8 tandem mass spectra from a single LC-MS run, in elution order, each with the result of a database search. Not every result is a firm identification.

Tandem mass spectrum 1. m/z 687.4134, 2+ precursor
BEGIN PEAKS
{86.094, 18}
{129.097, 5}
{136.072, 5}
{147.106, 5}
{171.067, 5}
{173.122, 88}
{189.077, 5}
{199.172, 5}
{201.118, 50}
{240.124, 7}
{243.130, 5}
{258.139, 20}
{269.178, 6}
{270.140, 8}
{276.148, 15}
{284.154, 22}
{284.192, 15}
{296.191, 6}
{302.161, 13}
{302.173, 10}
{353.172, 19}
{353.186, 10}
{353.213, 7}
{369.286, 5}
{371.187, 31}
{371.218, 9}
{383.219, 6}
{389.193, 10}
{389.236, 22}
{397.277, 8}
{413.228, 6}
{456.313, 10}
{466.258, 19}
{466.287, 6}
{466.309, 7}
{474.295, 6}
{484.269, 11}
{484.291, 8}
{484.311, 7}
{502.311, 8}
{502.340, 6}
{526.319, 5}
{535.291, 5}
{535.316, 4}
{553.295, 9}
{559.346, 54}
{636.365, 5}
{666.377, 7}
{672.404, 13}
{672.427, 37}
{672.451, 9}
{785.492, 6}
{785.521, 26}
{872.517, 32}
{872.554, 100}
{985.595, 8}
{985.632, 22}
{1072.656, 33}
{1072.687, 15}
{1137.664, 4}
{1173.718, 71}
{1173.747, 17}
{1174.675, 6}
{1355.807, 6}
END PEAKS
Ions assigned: 86.094 = imm. L/I, 201.118 = b(2), 243.130 = IE internal, 258.139 = y(2)-H2O, 276.148 = y(2), 284.154 = b(3)-H2O, 302.173 = b(3), 371.187 = b(4)-H2O, 371.218 = y(3)-H2O, 389.193 = b(4), 389.236 = y(3), 397.277 = ILGL internal, 484.269 = b(5)-H2O, 484.311 = y(4)-H2O, 502.311 = y(4), 559.346 = y(5), 672.427 = y(6), 785.521 = y(7), 872.517 = b(9), 872.554 = y(8), 985.595 = b(10), 985.632 = y(9), 1072.656 = y(10), 1173.718 = y(11)
Possible sequences: {"SITSLSILGLIEK": "99%"}

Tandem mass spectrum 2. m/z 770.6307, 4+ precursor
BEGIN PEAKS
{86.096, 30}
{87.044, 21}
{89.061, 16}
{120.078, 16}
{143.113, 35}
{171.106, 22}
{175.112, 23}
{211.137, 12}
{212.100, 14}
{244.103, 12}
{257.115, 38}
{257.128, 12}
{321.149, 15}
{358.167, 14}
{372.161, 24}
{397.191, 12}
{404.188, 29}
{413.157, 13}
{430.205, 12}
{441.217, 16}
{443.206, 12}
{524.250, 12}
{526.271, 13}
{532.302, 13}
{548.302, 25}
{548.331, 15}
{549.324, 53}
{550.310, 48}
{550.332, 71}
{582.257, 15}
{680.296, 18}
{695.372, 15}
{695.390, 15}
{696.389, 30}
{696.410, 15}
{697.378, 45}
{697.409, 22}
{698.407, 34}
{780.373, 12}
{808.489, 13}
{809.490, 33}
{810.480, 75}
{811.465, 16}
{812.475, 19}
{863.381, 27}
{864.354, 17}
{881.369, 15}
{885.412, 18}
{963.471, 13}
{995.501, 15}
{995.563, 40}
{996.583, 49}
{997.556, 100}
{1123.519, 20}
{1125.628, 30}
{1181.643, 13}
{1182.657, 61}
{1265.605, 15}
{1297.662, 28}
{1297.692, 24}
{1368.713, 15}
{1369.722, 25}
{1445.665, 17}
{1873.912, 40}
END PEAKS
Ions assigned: 86.096 = imm. L/I, 120.078 = imm. F, 257.128 = b(2), 358.167 = y(3)-NH3, 404.188 = b(3), 443.206 = y(7)²⁺, 680.296 = b(5), 863.381 = b(7)-H2O, 864.354 = b(7)-NH3, 881.369 = b(7), 885.412 = y(7), 1123.519 = y(9), 1445.665 = y(12), 1873.912 = y(16)
Possible sequences: {"(+57.02)-AQFFENSVLLPAFINAHTHFEFSNNK": "40%"}

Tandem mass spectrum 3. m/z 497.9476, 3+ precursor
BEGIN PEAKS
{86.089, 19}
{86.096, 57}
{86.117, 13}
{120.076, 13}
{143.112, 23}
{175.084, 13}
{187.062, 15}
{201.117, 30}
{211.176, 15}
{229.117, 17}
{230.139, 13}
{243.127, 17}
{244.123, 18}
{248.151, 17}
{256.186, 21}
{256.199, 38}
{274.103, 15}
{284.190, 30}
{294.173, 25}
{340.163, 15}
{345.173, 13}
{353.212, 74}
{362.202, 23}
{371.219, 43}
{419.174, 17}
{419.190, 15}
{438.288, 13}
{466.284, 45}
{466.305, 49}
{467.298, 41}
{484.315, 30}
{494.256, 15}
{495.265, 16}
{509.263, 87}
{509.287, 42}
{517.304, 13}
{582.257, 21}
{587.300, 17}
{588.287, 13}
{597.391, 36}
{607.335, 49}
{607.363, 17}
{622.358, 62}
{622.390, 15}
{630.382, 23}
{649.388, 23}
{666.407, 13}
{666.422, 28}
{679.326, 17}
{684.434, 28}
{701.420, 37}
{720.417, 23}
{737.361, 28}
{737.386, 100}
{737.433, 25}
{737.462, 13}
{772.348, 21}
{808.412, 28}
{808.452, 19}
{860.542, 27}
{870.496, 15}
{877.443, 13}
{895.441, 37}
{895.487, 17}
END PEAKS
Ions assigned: 86.096 = imm. L/I, 143.112 = a(1), 201.117 = IS internal, 229.117 = DL internal, 248.151 = y(2), 256.199 = a(2), 274.103 = SAD internal, 284.190 = b(2), 345.173 = y(3)-NH3, 353.212 = b(3)-H2O, 362.202 = y(3), 371.219 = b(3), 466.305 = b(4)-H2O, 484.315 = b(4), 509.263 = y(4), 597.391 = b(5), 622.358 = y(5), 666.422 = b(6)-H2O, 684.434 = b(6), 737.386 = y(6), 737.462 = b(7)-H2O, 808.412 = y(7), 870.496 = b(8), 877.443 = y(8)-H2O, 895.441 = y(8)
Possible sequences: {"(+57.02)-LISILSADLFNTK": "70%"}

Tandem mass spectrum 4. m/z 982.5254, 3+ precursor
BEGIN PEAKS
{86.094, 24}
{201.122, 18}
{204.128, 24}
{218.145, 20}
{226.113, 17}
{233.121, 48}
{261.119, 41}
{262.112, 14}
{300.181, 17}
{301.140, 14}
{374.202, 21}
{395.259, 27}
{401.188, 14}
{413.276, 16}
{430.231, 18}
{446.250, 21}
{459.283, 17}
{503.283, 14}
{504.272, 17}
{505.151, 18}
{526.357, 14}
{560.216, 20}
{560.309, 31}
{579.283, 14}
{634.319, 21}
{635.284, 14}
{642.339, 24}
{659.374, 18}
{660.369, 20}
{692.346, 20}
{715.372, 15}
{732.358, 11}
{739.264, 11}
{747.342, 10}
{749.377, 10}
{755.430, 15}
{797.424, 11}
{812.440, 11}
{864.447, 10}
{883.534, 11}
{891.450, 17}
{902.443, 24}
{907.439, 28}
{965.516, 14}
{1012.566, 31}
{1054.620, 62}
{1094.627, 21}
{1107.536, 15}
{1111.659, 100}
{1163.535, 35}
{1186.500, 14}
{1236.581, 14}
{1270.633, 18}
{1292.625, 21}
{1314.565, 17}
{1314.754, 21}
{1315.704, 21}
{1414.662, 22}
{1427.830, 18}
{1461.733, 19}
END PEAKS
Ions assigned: 86.094 = imm. L/I, 201.122 = y(2)-NH3, 218.145 = y(2), 300.181 = b(3), 374.202 = PYL internal, 395.259 = b(4)-H2O, 413.276 = b(4), 503.283 = y(4), 526.357 = b(5), 560.309 = y(5), 642.339 = y(6)-NH3, 659.374 = y(6), 883.534 = b(16)-NH3²⁺, 1054.620 = b(10), 1163.535 = y(10), 1292.625 = y(11), 1314.754 = b(12), 1427.830 = b(13)
Possible sequences: {"VVTLIGKDEVPYLILETDC(+57.02)QVGD(+57.02)IAK": "30%"}

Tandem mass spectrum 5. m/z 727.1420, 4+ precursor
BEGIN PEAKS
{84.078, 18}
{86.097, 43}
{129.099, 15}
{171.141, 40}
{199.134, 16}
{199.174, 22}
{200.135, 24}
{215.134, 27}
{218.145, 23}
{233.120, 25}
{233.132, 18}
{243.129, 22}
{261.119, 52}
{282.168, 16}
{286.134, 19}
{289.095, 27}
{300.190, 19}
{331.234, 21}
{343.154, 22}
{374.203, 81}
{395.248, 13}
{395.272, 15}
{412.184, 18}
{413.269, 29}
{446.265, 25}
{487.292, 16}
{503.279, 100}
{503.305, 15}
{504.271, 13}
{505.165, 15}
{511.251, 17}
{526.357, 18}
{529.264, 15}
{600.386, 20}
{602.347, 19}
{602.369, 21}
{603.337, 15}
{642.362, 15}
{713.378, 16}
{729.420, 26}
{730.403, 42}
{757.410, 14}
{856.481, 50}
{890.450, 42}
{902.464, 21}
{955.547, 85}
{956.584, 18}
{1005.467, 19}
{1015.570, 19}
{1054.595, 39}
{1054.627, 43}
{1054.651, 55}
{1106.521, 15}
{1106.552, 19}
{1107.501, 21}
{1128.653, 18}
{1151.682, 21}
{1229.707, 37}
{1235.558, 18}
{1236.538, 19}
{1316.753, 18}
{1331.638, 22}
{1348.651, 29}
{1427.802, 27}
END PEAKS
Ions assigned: 84.078 = imm. K-NH3, 86.097 = imm. L/I, 200.135 = y(2)-H2O, 218.145 = y(2), 331.234 = y(3), 374.203 = PYL internal, 446.265 = y(4), 487.292 = PYLI internal, 503.279 = y(5), 505.165 = TDC(+57.02)Q internal, 602.347 = y(6), 713.378 = y(7)-NH3, 729.420 = PYLILE internal, 730.403 = y(7), 890.450 = y(8), 1005.467 = y(9), 1106.521 = y(10), 1235.558 = y(11), 1331.638 = y(12)-NH3, 1348.651 = y(12)
Possible sequences: {"VITLIGKDEVPYLILETDC(+57.02)QVGDIAK via the M+3 peak": "90%"}

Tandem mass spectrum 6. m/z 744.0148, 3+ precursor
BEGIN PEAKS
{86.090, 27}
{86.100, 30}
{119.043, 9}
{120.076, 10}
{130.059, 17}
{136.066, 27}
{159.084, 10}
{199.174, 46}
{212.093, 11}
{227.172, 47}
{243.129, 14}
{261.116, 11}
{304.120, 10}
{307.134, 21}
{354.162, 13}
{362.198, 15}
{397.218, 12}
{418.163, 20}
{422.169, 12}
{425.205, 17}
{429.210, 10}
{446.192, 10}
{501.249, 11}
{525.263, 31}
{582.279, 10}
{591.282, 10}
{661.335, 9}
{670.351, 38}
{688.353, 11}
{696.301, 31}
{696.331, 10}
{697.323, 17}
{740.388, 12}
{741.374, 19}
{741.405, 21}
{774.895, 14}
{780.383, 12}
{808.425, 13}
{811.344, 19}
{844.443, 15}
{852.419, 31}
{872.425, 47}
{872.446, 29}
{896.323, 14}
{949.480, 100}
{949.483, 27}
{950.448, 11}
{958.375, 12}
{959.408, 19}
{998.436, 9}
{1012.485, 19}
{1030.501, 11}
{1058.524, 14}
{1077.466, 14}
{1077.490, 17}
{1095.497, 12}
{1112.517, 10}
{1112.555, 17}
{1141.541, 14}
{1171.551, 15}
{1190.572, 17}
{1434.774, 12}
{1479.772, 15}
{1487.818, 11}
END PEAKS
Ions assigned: 307.134 = y(2), 362.198 = b(6)-H2O²⁺, 418.163 = y(3)-H2O, 670.351 = b(5), 696.301 = y(5), 741.374 = b(6), 811.344 = y(6), 872.425 = b(7), 950.448 = y(15)-H2O²⁺, 958.375 = y(7), 959.408 = y(15)²⁺, 1030.501 = a(8), 1058.524 = b(8), 1141.541 = b(9)-H2O
Possible sequences: {"(+57.02)-RVLEDAMWTLFDPYEC(+57.02)K": "35%", "RVLE(+57.02)DAMWTLFDPYEC(+57.02)K": "15%", "RVLED(+57.02)AMWTLFDPYEC(+57.02)K": "15%"}
The doubt is over which residue is modified.

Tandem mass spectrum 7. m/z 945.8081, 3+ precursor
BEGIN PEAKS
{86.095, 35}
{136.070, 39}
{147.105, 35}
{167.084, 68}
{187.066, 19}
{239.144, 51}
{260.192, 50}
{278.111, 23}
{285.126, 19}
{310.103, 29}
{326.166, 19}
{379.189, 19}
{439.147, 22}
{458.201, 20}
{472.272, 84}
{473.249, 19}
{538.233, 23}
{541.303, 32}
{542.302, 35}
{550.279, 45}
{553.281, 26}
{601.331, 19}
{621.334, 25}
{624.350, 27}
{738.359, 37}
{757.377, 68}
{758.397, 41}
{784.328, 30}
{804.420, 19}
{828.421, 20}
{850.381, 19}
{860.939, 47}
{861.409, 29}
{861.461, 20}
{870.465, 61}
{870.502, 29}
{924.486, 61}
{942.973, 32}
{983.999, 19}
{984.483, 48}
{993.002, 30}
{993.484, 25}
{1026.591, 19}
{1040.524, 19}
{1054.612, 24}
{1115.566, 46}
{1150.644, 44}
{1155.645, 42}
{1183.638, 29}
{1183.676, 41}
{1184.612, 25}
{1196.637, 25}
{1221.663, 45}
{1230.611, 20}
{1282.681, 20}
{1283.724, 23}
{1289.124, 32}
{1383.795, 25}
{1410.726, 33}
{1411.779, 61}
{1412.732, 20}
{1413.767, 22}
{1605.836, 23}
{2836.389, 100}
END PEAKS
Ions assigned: 86.095 = imm. L/I, 239.144 = b(2)-NH3, 260.192 = y(2), 379.189 = b(7)²⁺, 538.233 = VEH(+57.02)D internal, 541.303 = b(5), 624.350 = b(6)-H2O, 738.359 = y(6), 757.377 = b(7), 860.939 = b(15)²⁺, 870.465 = b(8), 983.999 = b(17)-H2O²⁺, 984.483 = b(17)-NH3²⁺, 993.002 = b(17)²⁺, 1026.591 = a(10), 1040.524 = b(18)-H2O²⁺, 1054.612 = b(10), 1115.566 = y(9), 1155.645 = a(11), 1183.638 = b(11), 1230.611 = y(10), 1282.681 = b(12), 1411.779 = b(13), 1605.836 = b(14)
Possible sequences: {"VRLGDTDLIAEVEH(+57.02)DYTIYGEELK": "85%", "VRLGDTDLIAEVE(+57.02)HDYTIYGEELK": "5%"}
The doubt is over which residue is modified.

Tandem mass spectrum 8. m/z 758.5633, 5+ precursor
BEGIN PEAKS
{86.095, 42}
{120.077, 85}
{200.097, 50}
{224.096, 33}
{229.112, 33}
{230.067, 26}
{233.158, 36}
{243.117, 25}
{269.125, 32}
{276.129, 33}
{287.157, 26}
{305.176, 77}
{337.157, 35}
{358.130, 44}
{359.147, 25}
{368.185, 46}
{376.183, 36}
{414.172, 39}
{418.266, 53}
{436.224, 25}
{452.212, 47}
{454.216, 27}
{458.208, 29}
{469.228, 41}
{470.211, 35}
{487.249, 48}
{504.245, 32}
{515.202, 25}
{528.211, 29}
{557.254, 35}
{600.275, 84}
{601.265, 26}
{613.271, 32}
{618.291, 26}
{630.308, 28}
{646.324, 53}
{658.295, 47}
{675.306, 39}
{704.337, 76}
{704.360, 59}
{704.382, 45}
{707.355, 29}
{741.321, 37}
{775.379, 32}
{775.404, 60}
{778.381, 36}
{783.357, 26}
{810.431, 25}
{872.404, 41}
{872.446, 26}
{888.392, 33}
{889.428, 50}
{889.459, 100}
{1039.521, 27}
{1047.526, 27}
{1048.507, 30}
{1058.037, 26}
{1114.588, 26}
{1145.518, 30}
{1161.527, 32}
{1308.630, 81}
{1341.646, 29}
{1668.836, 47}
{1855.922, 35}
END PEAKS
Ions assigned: 86.095 = imm. L/I, 200.097 = b(2), 269.125 = b(3)-H2O, 276.129 = GAF internal, 305.176 = y(3), 337.157 = AQH internal, 358.130 = AGND internal, 368.185 = b(4)-H2O, 376.183 = FLD internal, 418.266 = y(4), 436.224 = y(9)-H2O²⁺, 469.228 = b(5)-H2O, 470.211 = b(5)-NH3, 487.249 = b(5), 600.275 = b(6)-H2O, 601.265 = b(6)-NH3, 618.291 = b(6), 630.308 = y(6)-NH3, 646.324 = y(13)-NH3²⁺, 658.295 = b(7)-NH3, 675.306 = b(7), 704.337 = y(14)²⁺, 704.360 = y(7), 775.404 = y(8), 872.404 = y(17)²⁺, 889.428 = y(9), 1047.526 = y(11), 1048.507 = y(21)-H2O²⁺, 1145.518 = b(13), 1161.527 = y(12), 1308.630 = y(13)
Possible sequences: {"QASVTMGPSGN(+0.98)GGAAGAFLDAALAQHVFNSANAGNDLSAK": "65%", "QASVTMGPSGNGGAAGAFLDAALAQHVFNSANAGNDLSAK via the M+1 peak": "15%", "QASVTMGPSGNGGAAGAFLDAALAQ(+0.98)HVFNSANAGNDLSAK": "5%"}

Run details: Recorded for this sample: organism: Helicobacter pylori. Proteins were cut into peptides with trypsin.